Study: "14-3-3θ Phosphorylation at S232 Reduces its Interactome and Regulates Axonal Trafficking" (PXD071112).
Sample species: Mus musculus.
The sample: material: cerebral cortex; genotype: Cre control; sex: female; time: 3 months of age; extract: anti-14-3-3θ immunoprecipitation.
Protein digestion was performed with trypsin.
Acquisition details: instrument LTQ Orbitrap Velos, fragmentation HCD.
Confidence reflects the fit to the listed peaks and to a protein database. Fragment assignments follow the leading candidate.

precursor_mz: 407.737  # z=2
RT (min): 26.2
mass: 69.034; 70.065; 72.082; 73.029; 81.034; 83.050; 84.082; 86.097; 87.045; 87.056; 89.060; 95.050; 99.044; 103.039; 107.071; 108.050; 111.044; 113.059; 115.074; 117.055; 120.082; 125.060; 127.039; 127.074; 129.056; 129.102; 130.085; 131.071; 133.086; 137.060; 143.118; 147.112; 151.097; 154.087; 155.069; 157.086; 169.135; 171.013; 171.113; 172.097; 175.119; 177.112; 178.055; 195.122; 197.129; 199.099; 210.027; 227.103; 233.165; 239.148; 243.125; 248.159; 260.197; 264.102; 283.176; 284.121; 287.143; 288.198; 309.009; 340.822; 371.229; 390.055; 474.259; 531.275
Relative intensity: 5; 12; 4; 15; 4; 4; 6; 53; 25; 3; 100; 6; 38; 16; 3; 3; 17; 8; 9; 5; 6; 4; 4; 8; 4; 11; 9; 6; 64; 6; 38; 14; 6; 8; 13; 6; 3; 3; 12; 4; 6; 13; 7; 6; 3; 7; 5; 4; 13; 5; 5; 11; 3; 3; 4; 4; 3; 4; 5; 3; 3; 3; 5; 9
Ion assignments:
y1+ +K	147.112
y2+ +T	248.159
y4+ +PE	474.259
y5+ +G	531.275
b2+ +GL	171.113
y1-H2O+	129.102
y1-NH3+	130.085
a2+	143.118
internal-GPE	284.121
imm(P)	70.065
imm(K-NH3)	84.082
imm(L/I)	86.097
Interpretation: GLLGPETK [highly likely]
Mods: none | Elemental formula: C36H63N9O12 | Matched intensity: 26% | Bonds covered: 5 of 7 | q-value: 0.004 | Residues the ladder does not order: G1-L2, P5-E6